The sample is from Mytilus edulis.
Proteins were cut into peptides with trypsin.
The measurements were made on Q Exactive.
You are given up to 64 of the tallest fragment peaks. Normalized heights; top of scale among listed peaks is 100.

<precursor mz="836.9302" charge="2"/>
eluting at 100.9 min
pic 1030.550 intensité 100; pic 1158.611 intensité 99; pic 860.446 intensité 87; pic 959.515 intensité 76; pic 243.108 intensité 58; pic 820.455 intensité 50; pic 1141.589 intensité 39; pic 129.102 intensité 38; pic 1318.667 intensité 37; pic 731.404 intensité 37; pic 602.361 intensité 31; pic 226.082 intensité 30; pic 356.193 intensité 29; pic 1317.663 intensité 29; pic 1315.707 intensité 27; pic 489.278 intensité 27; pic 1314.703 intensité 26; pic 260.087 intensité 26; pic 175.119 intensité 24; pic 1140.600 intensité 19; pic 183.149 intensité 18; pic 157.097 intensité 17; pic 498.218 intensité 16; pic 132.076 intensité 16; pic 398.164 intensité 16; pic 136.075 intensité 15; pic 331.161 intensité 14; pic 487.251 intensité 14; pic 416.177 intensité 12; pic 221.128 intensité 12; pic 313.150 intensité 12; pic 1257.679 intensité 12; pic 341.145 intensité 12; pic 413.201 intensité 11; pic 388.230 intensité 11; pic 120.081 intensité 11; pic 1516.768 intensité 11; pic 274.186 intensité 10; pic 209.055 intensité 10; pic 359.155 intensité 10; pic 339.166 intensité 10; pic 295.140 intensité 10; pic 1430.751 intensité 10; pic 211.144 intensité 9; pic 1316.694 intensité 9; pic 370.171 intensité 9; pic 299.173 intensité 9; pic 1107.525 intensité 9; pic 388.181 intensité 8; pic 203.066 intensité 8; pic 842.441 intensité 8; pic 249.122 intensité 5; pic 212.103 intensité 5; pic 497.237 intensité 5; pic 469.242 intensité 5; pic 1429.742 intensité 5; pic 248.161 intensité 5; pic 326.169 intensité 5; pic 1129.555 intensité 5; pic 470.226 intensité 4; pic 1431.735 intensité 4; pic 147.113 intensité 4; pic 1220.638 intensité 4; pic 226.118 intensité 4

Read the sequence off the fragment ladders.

The precursor, m/z 836.9302 with charge state 2+, has neutral mass 1671.846 Da.

The y-ion series, read from the C-terminus, with a start of 19.018 (water plus a proton):
y1 175.119: +156.101 = R
y2 274.186: +99.067 = V
y3 388.230: +114.044 = N
y4 489.278: +101.048 = T
y5 602.361: +113.083 = L/I
y6 731.404: +129.043 = E
y7 860.446: +129.042 = E
y8 959.515: +99.069 = V
y9 1030.550: +71.035 = A
y10 1158.611: +128.061 = Q
y11 1257.679: +99.068 = V
y12 1314.703: +57.024 = G
y14 1516.768: +202.065 = a gap, perhaps A + M, or D + S
Going from the last y ion to the whole peptide (MH+): 156.09 = a gap, perhaps R, or G + V

From a start of one proton (1.007), the b ions read from the N-terminal end:
b? 157.097: +156.090 = a gap, perhaps R, or G + V
b? 359.155: +202.058 = a gap, perhaps A + M, or D + S
b? 416.177: +57.022 = G

What the steps support is [156.090][202.058]GVQAVEELTNVR; they leave the rest open. Leu and Ile weigh the same, so both are written L.

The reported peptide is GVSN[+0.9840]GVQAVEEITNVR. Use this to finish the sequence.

GV weighs 156.090, for the gap of 156.090.
SN[+0.9840] weighs 202.059, for the gap of 202.058.
Peptide mass: 1671.843 Da (calculated).

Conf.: 0.99
Fragment ions: [(129.102, "a2+"), (157.097, "b2+"), (175.119, "y1+"), (203.066, "internal SN[+0.9840]"), (226.118, "b3-H2O+"), (260.087, "internal SN[+0.9840]G"), (274.186, "y2+"), (299.173, "internal VQA"), (331.161, "a4+"), (341.145, "b4-H2O+"), (356.193, "internal GVQA"), (359.155, "b4+"), (388.181, "a5+"), (388.230, "y3+"), (398.164, "b5-H2O+"), (416.177, "b5+"), (489.278, "y4+"), (497.237, "b6-H2O+"), (498.218, "b6-NH3+"), (602.361, "y5+"), (731.404, "y6+"), (842.441, "y7-H2O+"), (860.446, "y7+"), (959.515, "y8+"), (1030.550, "y9+"), (1140.600, "y10-H2O+"), (1141.589, "y10-NH3+"), (1158.611, "y10+"), (1257.679, "y11+"), (1314.703, "y12+"), (1315.707, "y12+ M+1"), (1516.768, "y14+")]